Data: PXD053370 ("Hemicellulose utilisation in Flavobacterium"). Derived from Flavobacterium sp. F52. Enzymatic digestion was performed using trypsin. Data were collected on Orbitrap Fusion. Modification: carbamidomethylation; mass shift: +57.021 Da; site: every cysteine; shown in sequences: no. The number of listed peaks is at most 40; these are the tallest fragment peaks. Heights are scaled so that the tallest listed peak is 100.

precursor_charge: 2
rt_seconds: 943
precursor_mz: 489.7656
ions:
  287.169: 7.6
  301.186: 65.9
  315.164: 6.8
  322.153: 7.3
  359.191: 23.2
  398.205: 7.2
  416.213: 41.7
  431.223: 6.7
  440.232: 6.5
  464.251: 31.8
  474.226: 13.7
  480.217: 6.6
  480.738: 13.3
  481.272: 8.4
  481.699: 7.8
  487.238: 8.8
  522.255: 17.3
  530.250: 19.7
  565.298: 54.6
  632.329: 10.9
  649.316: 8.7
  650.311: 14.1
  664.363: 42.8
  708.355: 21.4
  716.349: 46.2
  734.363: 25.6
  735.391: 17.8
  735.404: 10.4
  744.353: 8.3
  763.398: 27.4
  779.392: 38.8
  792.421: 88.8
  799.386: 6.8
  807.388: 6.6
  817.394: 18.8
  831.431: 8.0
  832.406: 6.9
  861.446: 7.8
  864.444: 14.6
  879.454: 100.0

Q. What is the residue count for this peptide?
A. It contains 10 residues.

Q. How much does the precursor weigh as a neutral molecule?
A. Result 977.517 Da; calc: (m/z − 1.00728) × 2.

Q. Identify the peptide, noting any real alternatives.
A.
1) VSGAVTYPGK (99%)

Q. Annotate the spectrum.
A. {"a4": 287.169, "y3": 301.186, "b4": 315.164, "y9-18(2+)": 431.223, "y9(2+)": 440.232, "y4": 464.251, "y5": 565.298, "y6": 664.363, "y7": 735.404, "y8": 792.421, "b9": 832.406, "y9-18": 861.446, "y9": 879.454}

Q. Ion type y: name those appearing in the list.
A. y3, y4, y5, y6, y7, y8 and y9.

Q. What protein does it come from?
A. Protein involved in polysaccharide export, contains SLBB domain of the beta-grasp fold (SAMN02927916_3614, A0ABY0M359, Flavobacterium anhuiense), residues 593 to 602.

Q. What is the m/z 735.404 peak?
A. For m/z 735.404, the assignment is y7: the last 7 residues (AVTYPGK), charge 1+.